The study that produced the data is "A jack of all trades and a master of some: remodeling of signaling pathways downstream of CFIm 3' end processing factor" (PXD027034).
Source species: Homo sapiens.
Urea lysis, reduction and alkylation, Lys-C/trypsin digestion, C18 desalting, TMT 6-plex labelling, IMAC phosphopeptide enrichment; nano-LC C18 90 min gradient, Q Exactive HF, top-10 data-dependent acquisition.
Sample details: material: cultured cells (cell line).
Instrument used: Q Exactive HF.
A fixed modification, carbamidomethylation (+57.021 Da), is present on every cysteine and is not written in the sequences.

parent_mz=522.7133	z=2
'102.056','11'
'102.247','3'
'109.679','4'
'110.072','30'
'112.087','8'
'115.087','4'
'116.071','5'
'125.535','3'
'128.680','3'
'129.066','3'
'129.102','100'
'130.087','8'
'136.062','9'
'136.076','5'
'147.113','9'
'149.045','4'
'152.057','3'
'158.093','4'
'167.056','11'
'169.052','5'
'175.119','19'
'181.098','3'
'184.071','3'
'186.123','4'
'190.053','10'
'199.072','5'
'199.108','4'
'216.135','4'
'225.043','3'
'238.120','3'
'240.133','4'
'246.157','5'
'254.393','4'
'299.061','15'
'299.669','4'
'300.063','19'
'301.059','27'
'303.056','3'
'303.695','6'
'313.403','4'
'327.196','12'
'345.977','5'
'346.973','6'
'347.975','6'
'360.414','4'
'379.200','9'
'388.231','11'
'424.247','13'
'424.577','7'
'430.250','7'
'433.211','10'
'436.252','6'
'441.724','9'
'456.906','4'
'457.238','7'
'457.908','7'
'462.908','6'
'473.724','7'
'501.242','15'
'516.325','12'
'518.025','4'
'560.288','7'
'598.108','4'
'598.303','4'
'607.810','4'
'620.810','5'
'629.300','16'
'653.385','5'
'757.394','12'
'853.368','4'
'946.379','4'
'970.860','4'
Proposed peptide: [+42.0106]-M[+15.9949]KQEGS[+79.9663]AR (confidence 99%)
Modified residues: acetylation on the N-terminus, oxidation on M1 and phosphorylation on S6; Bond coverage: 3 of 7; Protein match: 26S proteasome non-ATPase regulatory subunit 3 (PSMD3, O43242); Location: 1-8; Protein's organism: Homo sapiens; Residues the ladder does not order: K2-S6
Labelled peaks: 102.06 (imm E); 112.09 (imm R-17); 158.09 (y1-17); 175.12 (y1); 190.05 (b1); 246.16 (y2); 379.20 (y7-98^2+); 473.72 (precursor-98^2+); 501.24 (y5-98); 629.30 (y6-98); 757.39 (y7-98)